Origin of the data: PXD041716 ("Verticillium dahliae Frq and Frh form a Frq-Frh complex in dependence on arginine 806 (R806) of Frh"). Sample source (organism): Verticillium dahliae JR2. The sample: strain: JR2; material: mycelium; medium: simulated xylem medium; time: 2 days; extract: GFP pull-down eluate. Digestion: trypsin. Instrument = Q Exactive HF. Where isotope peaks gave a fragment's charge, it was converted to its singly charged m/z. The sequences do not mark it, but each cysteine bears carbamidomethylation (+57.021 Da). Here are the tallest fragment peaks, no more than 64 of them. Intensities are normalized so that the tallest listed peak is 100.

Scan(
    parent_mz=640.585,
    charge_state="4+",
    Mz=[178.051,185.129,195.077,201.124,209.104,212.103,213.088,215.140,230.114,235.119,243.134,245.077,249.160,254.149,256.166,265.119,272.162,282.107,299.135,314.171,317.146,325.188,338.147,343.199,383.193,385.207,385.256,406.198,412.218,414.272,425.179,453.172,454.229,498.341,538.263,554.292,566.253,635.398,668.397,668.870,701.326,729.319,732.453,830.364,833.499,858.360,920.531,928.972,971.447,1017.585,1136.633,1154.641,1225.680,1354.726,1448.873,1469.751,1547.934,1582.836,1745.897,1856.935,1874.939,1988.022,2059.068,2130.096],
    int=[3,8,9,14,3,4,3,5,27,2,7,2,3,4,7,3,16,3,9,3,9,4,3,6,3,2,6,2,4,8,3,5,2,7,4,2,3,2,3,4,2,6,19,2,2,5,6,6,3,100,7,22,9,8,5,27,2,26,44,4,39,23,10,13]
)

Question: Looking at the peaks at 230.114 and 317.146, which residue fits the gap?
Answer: It works out to 87.032, which fits serine (S) (residue mass 87.032).

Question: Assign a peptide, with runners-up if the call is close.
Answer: TQSLAALEYLDEAHPSTPHLLPR - 99%

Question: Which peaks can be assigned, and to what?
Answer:
ion	m/z
y3	385.256
y4	498.341
y5	635.398
y6	732.453
y7	833.499
y8	920.531
y9	1017.585
y10	1154.641
y11	1225.680
y12	1354.726
y13	1469.751
y14	1582.836
y15	1745.897
y16	1874.939
y17	1988.022
y18	2059.068
y19	2130.096
b2	230.114
b3	317.146
y10-H2O	1136.633
y16-H2O	1856.935
y16-H2O++	928.972
b2-H2O	212.103
b2-NH3	213.088
b3-H2O	299.135
b4-H2O	412.218
b6-H2O	554.292
LA internal	185.129
SL internal	201.124
AH internal	209.104
LE-CO internal	215.140
HP internal	235.119
LE internal	243.134
DE internal	245.077
SLA-H2O internal	254.149
LAA internal	256.166
SLA internal	272.162
ALE internal	314.171
EAH internal	338.147
SLAA internal	343.199
PSTP internal	383.193
AALE internal	385.207
LEY internal	406.198
DEAH internal	453.172

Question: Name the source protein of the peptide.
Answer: Maleylacetoacetate isomerase (BJF96_g5659, A0A2J8C1H7), residues 77 to 99.

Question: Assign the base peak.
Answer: The signal at m/z 1017.585 corresponds to y9, namely the last 9 residues (PSTPHLLPR), charge 1+.